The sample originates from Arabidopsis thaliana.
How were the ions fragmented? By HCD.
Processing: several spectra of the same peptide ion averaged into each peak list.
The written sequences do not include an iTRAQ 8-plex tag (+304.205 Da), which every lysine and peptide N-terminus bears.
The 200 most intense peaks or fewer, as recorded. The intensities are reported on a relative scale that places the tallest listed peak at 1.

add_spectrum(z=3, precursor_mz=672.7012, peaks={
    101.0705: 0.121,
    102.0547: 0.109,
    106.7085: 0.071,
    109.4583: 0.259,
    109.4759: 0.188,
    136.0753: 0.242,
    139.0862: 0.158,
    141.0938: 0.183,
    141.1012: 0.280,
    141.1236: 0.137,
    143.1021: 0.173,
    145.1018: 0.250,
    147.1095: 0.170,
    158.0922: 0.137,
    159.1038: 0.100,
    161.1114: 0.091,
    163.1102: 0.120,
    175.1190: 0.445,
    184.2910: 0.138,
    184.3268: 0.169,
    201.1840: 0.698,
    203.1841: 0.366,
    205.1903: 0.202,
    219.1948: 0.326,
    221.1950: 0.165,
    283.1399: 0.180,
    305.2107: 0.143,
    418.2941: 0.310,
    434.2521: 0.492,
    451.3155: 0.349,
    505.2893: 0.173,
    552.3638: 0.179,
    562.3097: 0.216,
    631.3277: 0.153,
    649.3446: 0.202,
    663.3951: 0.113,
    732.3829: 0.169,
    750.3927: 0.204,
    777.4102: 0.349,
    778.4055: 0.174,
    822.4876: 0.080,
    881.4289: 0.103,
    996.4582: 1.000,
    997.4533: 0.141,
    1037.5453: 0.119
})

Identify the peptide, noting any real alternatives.
EAGSTMDVVAAQTK (high)

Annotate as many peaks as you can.
- 996.4582: b7
- 434.2521: b1
- 451.3155: y1
- 562.3097: b3
- 750.3927: b5
- 649.3446: b4
- 552.3638: y2
- 505.2893: b2
- 732.3829: b5-H2O
- 631.3277: b4-H2O
- 305.2107: cleaved tag
- 997.4533: b7 13C
- 101.0705: imm Q
- 663.3951: y3-NH3
- 102.0547: imm E
- 881.4289: b6
- 822.4876: y5